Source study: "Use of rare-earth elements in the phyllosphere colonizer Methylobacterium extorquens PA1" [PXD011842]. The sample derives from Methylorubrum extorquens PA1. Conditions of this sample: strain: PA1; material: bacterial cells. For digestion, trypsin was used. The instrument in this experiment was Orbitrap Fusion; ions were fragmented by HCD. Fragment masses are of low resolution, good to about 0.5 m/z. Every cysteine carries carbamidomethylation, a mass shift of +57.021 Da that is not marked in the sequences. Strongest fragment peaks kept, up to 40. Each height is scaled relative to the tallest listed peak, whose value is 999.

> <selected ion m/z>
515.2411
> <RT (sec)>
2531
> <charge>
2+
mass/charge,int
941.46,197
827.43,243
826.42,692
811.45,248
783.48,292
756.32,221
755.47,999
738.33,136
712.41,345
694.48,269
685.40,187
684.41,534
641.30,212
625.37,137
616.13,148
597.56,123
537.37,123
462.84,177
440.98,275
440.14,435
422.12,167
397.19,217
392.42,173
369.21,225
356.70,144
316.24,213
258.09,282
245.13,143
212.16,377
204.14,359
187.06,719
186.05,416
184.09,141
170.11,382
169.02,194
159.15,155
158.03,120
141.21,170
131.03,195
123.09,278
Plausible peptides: no reliable match
Observed mass: 1028.468 Da